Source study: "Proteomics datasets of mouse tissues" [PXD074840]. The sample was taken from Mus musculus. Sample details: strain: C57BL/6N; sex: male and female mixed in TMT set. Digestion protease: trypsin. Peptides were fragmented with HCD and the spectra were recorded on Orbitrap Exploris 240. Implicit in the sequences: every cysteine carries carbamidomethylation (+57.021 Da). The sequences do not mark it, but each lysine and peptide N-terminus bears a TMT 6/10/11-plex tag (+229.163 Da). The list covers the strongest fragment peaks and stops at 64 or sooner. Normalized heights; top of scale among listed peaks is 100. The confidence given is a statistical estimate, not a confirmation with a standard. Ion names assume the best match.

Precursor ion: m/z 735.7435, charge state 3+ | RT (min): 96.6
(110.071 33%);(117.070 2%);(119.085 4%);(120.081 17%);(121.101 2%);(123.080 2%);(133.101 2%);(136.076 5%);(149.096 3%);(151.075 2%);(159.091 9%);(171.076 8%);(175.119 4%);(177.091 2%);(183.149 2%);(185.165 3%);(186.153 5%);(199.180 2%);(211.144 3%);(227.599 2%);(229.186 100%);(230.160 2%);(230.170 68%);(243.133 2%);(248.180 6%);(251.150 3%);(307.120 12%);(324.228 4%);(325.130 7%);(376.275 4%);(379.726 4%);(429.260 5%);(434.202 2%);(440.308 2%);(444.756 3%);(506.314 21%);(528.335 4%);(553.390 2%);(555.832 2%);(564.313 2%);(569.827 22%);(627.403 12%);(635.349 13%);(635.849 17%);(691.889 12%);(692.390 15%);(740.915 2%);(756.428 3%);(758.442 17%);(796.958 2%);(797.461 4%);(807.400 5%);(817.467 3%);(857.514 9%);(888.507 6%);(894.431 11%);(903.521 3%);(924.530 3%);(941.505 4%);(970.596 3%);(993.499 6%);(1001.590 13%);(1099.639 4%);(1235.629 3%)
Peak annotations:
imm(F): 120.081
y1: 175.119
whole tag: 230.170
y3-NH3: 434.202
b3: 528.335
y4: 564.313
b4: 627.403
b5: 758.442
y7: 807.400
b6: 857.514
y8: 894.431
b7: 970.596
y9: 993.499
b8: 1099.639
y11: 1235.629
Assignment: ANIVMVLEIVSGGELFER
Probability: 0.99
PTMs: only the fixed ones; Chemical formula: C96[13C]4H166N23[15N]O29S; Calculated mass: 2204.2078 Da; Precursor error: +0.4 ppm; Explained intensity: 30%; Bonds covered: 11 of 17; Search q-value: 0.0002; Source protein: Myosin light chain kinase, smooth muscle (Mylk, Q6PDN3); Protein positions: 1554-1571; Residues the ladder does not order: A1-I3, G12-E14, L15-E17